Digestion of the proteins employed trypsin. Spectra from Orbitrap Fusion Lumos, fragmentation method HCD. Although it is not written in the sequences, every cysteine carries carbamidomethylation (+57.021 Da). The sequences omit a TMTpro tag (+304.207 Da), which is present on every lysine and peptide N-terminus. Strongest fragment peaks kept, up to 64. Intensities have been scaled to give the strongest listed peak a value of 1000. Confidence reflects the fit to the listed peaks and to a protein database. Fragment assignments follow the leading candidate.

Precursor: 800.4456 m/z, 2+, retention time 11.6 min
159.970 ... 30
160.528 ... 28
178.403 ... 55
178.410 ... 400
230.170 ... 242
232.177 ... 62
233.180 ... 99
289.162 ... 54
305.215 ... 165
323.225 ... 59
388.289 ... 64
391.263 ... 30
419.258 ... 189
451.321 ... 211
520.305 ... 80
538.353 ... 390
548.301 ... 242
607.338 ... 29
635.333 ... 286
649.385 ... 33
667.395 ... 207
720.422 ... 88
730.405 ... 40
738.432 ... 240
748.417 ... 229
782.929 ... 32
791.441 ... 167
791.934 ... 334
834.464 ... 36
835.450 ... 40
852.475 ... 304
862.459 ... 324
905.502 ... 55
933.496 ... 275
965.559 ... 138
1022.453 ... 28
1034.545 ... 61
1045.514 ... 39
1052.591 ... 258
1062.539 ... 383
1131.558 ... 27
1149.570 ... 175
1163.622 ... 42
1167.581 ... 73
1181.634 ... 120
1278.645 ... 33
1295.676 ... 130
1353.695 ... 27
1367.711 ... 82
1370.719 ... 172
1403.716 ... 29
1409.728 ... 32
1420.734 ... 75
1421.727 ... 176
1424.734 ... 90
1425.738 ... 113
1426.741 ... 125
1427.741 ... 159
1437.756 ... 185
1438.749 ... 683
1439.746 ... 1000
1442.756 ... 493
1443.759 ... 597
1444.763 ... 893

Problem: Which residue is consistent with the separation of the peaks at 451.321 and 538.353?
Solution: That is a gap of 87.032, so it matches serine (S) (residue mass 87.032).

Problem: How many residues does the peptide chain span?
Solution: Residue count: 9.

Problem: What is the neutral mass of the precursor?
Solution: 1598.877 Da, found by subtracting 1.00728 from the m/z and multiplying the difference by 2.

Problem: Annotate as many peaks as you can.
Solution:
tag ion 305.215
a1 391.263
b1 419.258
y1 451.321
a2 520.305
y2 538.353
b2 548.301
a3 607.338
b3 635.333
y3-H2O 649.385
y3 667.395
y4-H2O 720.422
b4-H2O 730.405
y4 738.432
b4 748.417
precursor-H2O^2+ 791.441
precursor-NH3^2+ 791.934
y5-H2O 834.464
y5-NH3 835.450
y5 852.475
b5 862.459
a6 905.502
b6 933.496
y6 965.559
a7 1034.545
b7-NH3 1045.514
y7 1052.591
b7 1062.539
b8-H2O 1131.558
b8 1149.570
y8-H2O 1163.622
y8 1181.634

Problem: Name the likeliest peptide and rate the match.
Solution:
1. NESLNAESK (confidence 99%)

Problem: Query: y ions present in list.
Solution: y1, y2, y3, y4, y5, y6, y7 and y8.